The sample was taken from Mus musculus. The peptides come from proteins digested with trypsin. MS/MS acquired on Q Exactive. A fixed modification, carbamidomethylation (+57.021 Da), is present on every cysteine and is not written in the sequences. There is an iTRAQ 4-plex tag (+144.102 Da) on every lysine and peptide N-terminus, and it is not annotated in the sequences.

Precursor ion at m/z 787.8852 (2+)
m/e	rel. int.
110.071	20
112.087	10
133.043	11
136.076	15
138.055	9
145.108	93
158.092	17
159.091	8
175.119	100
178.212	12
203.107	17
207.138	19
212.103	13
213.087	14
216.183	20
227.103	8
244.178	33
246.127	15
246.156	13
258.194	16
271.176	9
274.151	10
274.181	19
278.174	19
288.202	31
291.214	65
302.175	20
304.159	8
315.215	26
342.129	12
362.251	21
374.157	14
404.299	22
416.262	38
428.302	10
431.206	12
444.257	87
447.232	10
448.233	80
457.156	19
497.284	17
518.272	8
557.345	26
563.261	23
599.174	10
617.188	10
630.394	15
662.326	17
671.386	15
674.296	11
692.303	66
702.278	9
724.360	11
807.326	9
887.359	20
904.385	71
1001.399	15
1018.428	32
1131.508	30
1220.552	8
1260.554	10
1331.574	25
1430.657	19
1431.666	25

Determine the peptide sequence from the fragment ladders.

The precursor at m/z 787.8852 with charge 2+ has a neutral mass of 1573.756 Da.

y ions, from the C-terminus, starting at water plus a proton (19.018):
y1 175.119: +156.101 = R
y2 288.202: +113.083 = L/I
y3 448.233: +160.031 = C(+57.02)
y4 563.261: +115.028 = possibly D
y5 692.303: +129.042 = E
y6 807.326: +115.023 = D
y7 904.385: +97.059 = P
y8 1018.428: +114.043 = N
y9 1131.508: +113.080 = L/I
y10 1260.554: +129.046 = E
What is left from the last y ion to MH+: 314.21 = a gap (could be A + V, or G + L/I, after taking off the terminal +144.10, in either order)

b series, N-terminal end first, starting from the mass of a proton (1.007):
b1 244.178: +243.171 = V with the terminal +144.10
b2 315.215: +71.037 = A
b3 444.257: +129.042 = E
b4 557.345: +113.088 = L/I
b5 671.386: +114.041 = N

The steps fix VAELNPDE[115.028]CLR, where a mass stands for residues that they leave open. Read L as L or I.

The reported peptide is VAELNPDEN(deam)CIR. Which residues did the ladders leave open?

N(deam) accounts for the 115.028 gap (calc. 115.027).
Whole peptide: calculated 1573.753 Da, measured 1573.756.

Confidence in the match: very high
Peak annotations: 175.119 y1 | 288.202 y2 | 448.233 y3 | 563.261 y4 | 692.303 y5 | 807.326 y6 | 904.385 y7 | 1018.428 y8 | 1131.508 y9 | 1260.554 y10 | 244.178 b1 | 315.215 b2 | 444.257 b3 | 557.345 b4 | 671.386 b5 | 158.092 y1-NH3 | 271.176 y2-NH3 | 431.206 y3-NH3 | 674.296 y5-H2O | 887.359 y7-NH3 | 1001.399 y8-NH3 | 216.183 a1 | 416.262 a3 | 212.103 int(NP) | 213.087 int(PD) | 342.129 int(PDE) | 457.156 int(PDEN(deam)) | 617.188 int(PDEN(deam)C) | 112.087 immonium R-NH3 | 133.043 immonium C(cam) | 145.108 intact tag